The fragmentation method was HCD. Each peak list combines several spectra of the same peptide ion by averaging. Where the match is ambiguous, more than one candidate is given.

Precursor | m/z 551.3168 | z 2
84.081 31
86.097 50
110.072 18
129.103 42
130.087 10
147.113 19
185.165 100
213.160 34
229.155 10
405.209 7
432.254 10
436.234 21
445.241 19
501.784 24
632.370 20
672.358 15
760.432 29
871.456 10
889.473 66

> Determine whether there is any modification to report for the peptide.
No modifications to list.

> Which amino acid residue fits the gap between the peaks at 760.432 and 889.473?
The observed gap, 129.041, agrees with the residue mass of glutamate (E), 129.043.

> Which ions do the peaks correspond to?
147.11 [y1], 432.25 [y3], 632.37 [y5], 760.43 [y6], 889.47 [y7], 445.24 [y7++], 501.78 [y8++], 213.16 [b2], 129.10 [y1-H2O], 130.09 [y1-NH3], 871.46 [y7-H2O], 436.23 [y7-H2O++], 185.17 [a2], 84.08 [imm(K-NH3)], 86.10 [imm(L/I)]

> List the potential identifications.
VIEQTVREK
Probability correct: 0.99

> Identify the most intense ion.
m/z: 185.165 | Ion: a2 | Description: the first 2 residues (VI), charge 1+, minus CO

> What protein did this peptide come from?
Acetyl-coenzyme A carboxylase carboxyl transferase subunit beta (accD, P0A9Q5), residues 232 to 240.

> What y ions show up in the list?
y1, y3, y5, y6, y7 and y8.